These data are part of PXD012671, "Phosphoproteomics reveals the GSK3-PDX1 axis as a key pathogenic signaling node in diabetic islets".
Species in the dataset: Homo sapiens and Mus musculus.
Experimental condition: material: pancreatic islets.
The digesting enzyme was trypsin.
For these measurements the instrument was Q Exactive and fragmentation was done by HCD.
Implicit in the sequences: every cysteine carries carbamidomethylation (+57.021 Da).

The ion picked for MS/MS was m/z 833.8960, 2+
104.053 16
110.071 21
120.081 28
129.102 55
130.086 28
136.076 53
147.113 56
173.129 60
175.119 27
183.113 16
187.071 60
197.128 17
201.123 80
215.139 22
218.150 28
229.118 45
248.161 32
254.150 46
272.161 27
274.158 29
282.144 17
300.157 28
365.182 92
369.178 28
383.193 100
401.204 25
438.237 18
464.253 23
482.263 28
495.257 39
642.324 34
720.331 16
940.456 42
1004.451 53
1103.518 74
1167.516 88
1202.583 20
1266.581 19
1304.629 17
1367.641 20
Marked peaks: 147.11 y(1); 218.15 y(2); 438.24 y(4); 495.26 y(5); 642.32 y(6); 1004.45 y(9); 1167.52 y(10); 1266.58 y(11); 1367.64 y(12); 187.07 b(2); 300.16 b(3); 401.20 b(4); 129.10 y(1)-H2O; 130.09 y(1)-NH3; 201.12 y(2)-NH3; 940.46 y(9)-CH4SO; 1103.52 y(10)-CH4SO; 1202.58 y(11)-CH4SO; 282.14 b(3)-H2O; 383.19 b(4)-H2O; 482.26 b(5)-H2O; 272.16 a(3); 197.13 int IT-H2O; 215.14 int IT; 104.05 imm M; 120.08 imm F; 136.08 imm Y
Peptide candidates:
#1 EGITVYSM[+15.9949]QFGGYAK 99%
Mods: oxidation on M8
Formula: C75H111N17O24S
Calculated monoisotopic mass: 1665.7709 Da
Precursor error: +4.0 ppm
Matched intensity: 70%
Bonds covered: 10 of 14
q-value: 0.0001
From protein: Heme-binding protein 1 (HEBP1, Q9NRV9)
Organism: Homo sapiens
Precursor neutral mass: 1665.777 Da
Residues whose order the peaks leave open: E1-G2, S7-Q9, G12-Y13